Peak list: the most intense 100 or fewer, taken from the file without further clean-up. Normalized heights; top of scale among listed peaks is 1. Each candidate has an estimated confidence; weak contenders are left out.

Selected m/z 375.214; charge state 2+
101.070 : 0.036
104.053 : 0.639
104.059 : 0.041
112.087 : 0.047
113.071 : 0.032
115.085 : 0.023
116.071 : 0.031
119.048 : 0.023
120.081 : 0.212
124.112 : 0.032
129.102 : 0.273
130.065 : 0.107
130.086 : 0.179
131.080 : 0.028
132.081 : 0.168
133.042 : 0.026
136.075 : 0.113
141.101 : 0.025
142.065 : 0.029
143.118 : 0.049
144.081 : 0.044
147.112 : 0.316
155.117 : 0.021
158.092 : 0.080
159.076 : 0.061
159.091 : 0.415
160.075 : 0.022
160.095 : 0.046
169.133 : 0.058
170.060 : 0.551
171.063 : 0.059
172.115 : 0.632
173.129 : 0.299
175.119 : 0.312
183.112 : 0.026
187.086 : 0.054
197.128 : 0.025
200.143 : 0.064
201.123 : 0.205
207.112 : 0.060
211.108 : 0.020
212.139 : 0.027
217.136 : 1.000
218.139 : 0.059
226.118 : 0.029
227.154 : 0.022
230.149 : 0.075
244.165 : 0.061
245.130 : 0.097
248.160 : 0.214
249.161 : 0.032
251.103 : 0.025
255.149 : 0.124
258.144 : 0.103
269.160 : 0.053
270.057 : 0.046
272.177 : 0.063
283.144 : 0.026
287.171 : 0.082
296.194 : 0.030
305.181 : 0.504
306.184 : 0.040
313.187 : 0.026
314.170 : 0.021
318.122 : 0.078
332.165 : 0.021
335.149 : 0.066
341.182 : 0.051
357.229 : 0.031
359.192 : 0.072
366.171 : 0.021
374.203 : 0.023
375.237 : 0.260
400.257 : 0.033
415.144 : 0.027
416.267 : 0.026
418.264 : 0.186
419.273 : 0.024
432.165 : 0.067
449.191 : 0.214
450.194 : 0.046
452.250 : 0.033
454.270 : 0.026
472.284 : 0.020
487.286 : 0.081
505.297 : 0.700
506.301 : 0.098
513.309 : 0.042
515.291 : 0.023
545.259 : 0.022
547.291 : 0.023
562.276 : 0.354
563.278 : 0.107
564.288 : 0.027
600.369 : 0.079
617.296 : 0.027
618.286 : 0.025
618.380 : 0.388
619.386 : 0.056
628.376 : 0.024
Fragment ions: y1 = 147.112, y2 = 248.160, y4 = 418.264, y5 = 505.297, y6 = 618.380, b2 = 245.130, b3 = 332.165, y1-H2O = 129.102, y1-NH3 = 130.086, y2-H2O = 230.149, y4-H2O = 400.257, y4-NH3^2 = 201.123, y5-H2O = 487.286, y6-H2O = 600.369, a2 = 217.136, int(LSG) = 258.144, int(SGLT) = 359.192, Imm-M = 104.053, a2 M+1 = 218.139, y2 M+1 = 249.161, y5 M+1 = 506.301, y6 M+1 = 619.386
Possible sequences:
#1 MLSGLTK [0.50]
#2 MISGITK [0.50]

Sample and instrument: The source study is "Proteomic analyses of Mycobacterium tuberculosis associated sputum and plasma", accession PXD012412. Species listed for the study: Mycobacterium tuberculosis and Homo sapiens. Conditions of this sample: extract: FASP tryptic digest. enzyme=trypsin. The instrument was Q Exactive, and the fragmentation method was HCD.